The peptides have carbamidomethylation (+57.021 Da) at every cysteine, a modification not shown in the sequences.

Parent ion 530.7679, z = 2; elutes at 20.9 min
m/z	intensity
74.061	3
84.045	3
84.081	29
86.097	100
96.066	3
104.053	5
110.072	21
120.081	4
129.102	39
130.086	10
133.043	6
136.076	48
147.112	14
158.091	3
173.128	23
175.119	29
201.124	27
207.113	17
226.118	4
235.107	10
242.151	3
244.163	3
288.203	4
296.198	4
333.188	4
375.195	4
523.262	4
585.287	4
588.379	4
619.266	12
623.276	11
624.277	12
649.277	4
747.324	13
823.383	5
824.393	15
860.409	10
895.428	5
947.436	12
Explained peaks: y1 +K (147.112), y3 +NN (375.195), y5 +DE (619.266), y6 +Q (747.324), y7 +I (860.409), y8 +S (947.436), b2 +IS (201.124), y1-H2O (129.102), y1-NH3 (130.086), b3-H2O (296.198), a2 (173.128), int(IQ) (242.151), imm E-H2O (84.045), imm K-NH3 (84.081), imm L/I (86.097)
What it could be:
  ISIQDENNK, probability 0.99
Calculated monoisotopic mass: 1059.5197 Da; Error: +1.5 ppm; Bond coverage: 6 of 8; Residues whose order the peaks leave open: D5-E6

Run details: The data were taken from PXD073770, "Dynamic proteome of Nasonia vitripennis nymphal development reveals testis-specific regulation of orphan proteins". The sample originates from Nasonia vitripennis. Protease: trypsin. The measurements were made on Q Exactive HF.